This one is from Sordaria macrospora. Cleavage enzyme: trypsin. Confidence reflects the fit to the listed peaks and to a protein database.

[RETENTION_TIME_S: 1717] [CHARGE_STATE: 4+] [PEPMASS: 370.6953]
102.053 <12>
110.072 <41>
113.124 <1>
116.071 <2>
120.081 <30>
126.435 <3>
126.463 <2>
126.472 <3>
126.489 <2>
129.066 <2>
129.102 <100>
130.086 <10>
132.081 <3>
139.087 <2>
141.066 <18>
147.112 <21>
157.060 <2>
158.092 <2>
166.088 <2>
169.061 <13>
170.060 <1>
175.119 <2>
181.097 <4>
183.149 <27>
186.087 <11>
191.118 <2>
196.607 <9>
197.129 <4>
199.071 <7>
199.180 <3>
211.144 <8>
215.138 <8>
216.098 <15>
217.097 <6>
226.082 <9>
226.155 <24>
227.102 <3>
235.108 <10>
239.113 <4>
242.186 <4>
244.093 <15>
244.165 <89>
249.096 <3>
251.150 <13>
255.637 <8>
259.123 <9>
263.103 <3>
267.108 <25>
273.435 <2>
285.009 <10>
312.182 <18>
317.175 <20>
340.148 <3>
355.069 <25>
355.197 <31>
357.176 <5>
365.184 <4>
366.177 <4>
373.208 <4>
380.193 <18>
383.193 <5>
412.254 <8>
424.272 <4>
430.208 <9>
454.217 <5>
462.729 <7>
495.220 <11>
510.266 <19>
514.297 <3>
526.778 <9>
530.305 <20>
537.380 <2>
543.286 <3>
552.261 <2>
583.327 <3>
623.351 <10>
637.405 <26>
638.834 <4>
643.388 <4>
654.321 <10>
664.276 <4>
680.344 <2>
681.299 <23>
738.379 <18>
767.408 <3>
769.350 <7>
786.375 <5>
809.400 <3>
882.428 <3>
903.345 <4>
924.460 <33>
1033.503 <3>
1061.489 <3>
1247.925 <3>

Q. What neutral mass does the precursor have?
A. Multiplying (m/z − 1.00728) by 4 gives a neutral mass of 1478.752 Da.

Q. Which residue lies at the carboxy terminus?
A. K = lysine.

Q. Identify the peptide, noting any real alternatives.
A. ANEIKWDLHEPK
Confidence: secure, 99%

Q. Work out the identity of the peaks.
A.
m/z 110.072: Imm-H
m/z 129.102: y1-H2O
m/z 130.086: y1-NH3
m/z 147.112: y1
m/z 158.092: a2
m/z 169.061: b2-NH3
m/z 186.087: b2
m/z 226.155: y2-H2O
m/z 244.165: y2
m/z 255.637: y4++
m/z 312.182: y5++
m/z 355.197: y3-H2O
m/z 357.176: int. NEI
m/z 366.177: int. DLH
m/z 373.208: y3
m/z 380.193: int. LHE
m/z 430.208: int. KWD
m/z 454.217: y7-NH3++
m/z 462.729: y7++
m/z 495.220: int. DLHE
m/z 510.266: y4
m/z 526.778: y8++
m/z 552.261: int. WDLH
m/z 583.327: y9++
m/z 623.351: y5
m/z 638.834: y10-H2O++
m/z 738.379: y6
m/z 924.460: y7

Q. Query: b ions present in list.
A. b2.